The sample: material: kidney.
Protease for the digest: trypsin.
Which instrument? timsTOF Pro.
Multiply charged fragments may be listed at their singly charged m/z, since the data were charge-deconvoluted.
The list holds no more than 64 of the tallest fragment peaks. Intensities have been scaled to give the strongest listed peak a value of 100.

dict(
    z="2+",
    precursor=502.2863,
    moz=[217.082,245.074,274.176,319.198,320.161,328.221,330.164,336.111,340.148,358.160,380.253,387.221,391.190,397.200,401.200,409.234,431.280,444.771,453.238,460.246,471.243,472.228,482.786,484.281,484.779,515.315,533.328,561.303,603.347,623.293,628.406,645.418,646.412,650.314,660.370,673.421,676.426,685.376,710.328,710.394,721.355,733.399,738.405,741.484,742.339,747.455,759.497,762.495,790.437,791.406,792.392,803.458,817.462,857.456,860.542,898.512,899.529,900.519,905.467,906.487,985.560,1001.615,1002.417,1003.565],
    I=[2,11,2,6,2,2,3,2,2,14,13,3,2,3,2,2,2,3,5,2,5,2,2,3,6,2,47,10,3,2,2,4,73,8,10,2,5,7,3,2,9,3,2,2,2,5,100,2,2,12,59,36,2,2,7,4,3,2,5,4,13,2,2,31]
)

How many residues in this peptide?
The peptide has 8 residues.

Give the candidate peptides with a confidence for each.
DELIK[hydroxyisobutyryl]ATK - 0.90

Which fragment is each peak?
319.20 [y3] | 533.33 [y4] | 646.41 [y5] | 759.50 [y6] | 380.25 [y6++] | 444.77 [y7++] | 245.07 [b2] | 358.16 [b3] | 471.24 [b4] | 685.38 [b5] | 857.46 [b7] | 515.32 [y4-H2O] | 628.41 [y5-H2O] | 741.48 [y6-H2O] | 340.15 [b3-H2O] | 453.24 [b4-H2O] | 738.41 [b6-H2O] | 217.08 [a2] | 330.16 [a3] | 1003.57 [p] | 328.22 [internal IK[hydroxyisobutyryl]] | 387.22 [internal K[hydroxyisobutyryl]AT]